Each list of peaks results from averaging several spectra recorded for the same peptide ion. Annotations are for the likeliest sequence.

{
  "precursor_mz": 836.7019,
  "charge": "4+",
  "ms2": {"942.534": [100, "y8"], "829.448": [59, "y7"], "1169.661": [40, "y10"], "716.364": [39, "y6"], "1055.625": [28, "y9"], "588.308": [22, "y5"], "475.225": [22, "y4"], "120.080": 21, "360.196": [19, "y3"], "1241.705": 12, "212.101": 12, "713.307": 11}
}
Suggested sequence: YKTIDDLKNQILNLTTDNANILLQIDNAR
Assignment confidence: probable
Lower-ranked matches: none close
PTMs: none; Molecular formula: C145H243N41O49; Explained intensity: 86%; Bonds covered: 8 of 28; Protein: Keratin, type I cytoskeletal 10 (KRT10, P13645); Position in protein: 200-228; Protein's organism: Homo sapiens; Residues whose order the peaks leave open: Y1-A19, N27-R29

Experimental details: The sample under study is from Homo sapiens. Fragmentation by HCD.